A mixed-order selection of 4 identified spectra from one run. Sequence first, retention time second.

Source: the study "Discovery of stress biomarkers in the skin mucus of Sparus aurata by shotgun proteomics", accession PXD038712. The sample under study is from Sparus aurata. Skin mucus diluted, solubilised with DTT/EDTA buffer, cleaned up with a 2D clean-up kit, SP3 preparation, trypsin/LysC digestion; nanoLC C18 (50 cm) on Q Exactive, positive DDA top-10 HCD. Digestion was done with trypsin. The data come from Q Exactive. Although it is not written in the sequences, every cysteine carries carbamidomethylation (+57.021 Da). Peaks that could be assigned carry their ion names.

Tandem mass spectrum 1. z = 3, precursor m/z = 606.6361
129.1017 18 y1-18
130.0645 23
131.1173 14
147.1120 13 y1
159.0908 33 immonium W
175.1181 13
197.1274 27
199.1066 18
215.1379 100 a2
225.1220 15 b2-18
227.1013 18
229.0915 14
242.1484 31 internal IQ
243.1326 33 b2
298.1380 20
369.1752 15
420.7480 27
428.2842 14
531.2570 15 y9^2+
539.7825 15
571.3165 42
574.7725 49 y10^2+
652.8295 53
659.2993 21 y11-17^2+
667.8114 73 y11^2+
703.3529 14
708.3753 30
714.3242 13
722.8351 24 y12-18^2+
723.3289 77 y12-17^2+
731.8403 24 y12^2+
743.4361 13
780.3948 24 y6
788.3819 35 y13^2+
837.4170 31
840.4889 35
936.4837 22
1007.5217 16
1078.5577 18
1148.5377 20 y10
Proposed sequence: EIIQWSGSHSNRFEK, confident, 99%
Retention time: 64.7 min

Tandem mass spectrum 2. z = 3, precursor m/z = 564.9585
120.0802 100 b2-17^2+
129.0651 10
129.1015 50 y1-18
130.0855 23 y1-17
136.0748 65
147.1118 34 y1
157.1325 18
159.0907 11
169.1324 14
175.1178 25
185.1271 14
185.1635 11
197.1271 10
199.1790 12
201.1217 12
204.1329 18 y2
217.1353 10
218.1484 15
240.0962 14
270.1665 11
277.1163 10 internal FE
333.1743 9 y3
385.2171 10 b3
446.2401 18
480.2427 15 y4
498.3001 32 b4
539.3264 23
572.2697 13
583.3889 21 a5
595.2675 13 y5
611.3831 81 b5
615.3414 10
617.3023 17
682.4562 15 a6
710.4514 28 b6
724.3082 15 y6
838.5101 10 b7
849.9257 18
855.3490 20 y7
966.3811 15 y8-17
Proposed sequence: RVELLVQMEDFEGK, confident, 99%
Retention time: 117.8 min

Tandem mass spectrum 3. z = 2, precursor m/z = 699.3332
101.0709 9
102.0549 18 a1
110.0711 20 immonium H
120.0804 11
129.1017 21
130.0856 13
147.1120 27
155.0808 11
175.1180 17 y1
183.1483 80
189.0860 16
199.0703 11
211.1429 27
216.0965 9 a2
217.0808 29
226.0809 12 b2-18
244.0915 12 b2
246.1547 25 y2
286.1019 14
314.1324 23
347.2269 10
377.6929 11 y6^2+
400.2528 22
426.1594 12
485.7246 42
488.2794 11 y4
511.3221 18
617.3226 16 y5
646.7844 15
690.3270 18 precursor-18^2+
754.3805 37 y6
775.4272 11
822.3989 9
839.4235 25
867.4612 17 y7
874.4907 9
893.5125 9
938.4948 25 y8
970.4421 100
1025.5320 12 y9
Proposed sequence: ENESALHEIEAR, confident, 99%
Retention time: 37.9 min

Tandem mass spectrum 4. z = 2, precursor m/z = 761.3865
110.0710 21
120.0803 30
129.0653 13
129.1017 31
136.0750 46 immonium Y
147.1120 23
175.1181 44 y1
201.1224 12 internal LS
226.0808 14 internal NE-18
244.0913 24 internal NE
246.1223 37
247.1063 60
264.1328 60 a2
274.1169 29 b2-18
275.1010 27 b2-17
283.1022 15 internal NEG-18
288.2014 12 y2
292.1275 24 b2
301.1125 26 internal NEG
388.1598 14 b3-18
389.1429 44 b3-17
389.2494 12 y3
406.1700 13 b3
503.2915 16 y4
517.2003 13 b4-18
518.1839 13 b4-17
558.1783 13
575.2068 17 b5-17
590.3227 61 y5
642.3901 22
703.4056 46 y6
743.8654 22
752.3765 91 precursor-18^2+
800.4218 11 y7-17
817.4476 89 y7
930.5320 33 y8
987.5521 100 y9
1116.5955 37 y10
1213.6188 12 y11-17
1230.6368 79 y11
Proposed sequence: QYNEGLNLSNTIR, confident, 99%
Retention time: 74.4 min